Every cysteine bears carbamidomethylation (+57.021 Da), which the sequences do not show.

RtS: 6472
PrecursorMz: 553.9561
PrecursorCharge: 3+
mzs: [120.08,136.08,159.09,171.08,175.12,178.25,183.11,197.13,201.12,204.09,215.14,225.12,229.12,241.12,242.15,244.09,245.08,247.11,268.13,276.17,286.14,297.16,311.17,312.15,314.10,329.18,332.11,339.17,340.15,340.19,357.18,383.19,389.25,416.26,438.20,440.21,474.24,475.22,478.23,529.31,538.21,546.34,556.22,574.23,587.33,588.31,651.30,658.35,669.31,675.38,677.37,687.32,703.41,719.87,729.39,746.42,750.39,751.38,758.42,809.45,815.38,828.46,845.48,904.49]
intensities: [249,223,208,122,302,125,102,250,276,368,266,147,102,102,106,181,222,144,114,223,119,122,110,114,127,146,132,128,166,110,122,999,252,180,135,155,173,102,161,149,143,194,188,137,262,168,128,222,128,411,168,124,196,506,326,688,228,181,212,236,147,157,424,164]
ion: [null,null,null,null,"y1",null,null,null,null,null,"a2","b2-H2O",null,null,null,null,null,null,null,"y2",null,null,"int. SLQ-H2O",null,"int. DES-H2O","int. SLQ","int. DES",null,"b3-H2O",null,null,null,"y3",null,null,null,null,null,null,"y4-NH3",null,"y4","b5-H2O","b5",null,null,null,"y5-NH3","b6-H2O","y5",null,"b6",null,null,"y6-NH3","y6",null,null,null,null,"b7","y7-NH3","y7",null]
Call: ELDESLQVAER[Deamidated]LTR (confidence 90%)
Elemental formula: C69H118N20O27
Precursor error: -0.6 ppm
Protein match: Clusterin (CLU, P10909)
Protein positions: 326-339

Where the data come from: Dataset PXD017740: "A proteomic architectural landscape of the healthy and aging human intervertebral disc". Species of origin: Homo sapiens. Conditions of this sample: material: intervertebral disc; extract: 4M guanidine hydrochloride extract, tryptic peptides; fraction: high pH reversed-phase fraction 2. Proteins were proteolysed with trypsin. The measurements used Orbitrap Fusion Lumos as the mass spectrometer and HCD for fragmentation.